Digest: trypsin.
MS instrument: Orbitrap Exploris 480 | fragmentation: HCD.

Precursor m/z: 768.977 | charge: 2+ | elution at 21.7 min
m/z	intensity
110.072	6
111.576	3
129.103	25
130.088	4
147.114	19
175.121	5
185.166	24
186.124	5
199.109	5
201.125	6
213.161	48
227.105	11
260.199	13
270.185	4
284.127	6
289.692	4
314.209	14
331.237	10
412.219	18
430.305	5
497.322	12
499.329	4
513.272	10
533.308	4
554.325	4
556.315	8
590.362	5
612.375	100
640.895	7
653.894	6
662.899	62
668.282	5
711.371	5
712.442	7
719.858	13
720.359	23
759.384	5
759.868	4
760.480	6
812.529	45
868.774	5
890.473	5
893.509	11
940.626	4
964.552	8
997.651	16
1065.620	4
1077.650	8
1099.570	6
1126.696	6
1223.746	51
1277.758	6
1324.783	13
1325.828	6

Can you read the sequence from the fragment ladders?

The precursor m/z of 768.977 at charge 2+ translates to a neutral mass of 1535.939 Da.

y series (read from the C-terminus; start 19.018, water plus a proton):
y1 147.114: +128.096 = K
y2 260.199: +113.085 = L/I
y3 331.237: +71.038 = A
y4 430.305: +99.068 = V
y? 812.529: +382.224 = a gap (residues unknown)
y? 940.626: +128.097 = K
y? 997.651: +57.025 = G
y? 1126.696: +129.045 = E
y? 1223.746: +97.050 = P
y? 1324.783: +101.037 = T
From the final y ion to the full peptide (MH+): 212.16 = a gap consistent with L/I + V

For the b series, read from the N-terminus and start from a proton (1.007):
b2 213.161: +212.154 = a gap consistent with L/I + V
b3 314.209: +101.048 = T
b? 1277.758: +963.549 = a gap (residues unknown)
Mass difference, last b ion to MH+ minus H2O: 241.18 = a gap consistent with K + L/I

The steps fix <212.154>TPEGK<382.224>VALK, where a mass stands for residues that they leave open. L is written for L/I.

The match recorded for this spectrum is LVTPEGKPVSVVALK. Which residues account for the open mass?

The gap of 212.154 is LV, calculated 212.152.
The gap of 382.224 is PVSV, calculated 382.222.
The whole peptide comes to 1535.929 Da, against 1535.939 measured.

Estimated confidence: 0.99
Fragment assignments: 147.114 [y1], 260.199 [y2], 331.237 [y3], 430.305 [y4], 812.529 [y8], 940.626 [y9], 997.651 [y10], 499.329 [y10++], 1126.696 [y11], 1223.746 [y12], 612.375 [y12++], 1324.783 [y13], 662.899 [y13++], 712.442 [y14++], 213.161 [b2], 314.209 [b3], 554.325 [b11++], 1277.758 [b13], 129.103 [y1-H2O], 130.088 [y1-NH3], 653.894 [y13-H2O++], 185.166 [a2], 186.124 [int. GK], 199.109 [int. TP], 201.125 [int. VT], 227.105 [int. PE], 270.185 [int. VVA], 284.127 [int. PEG], 412.219 [int. PEGK]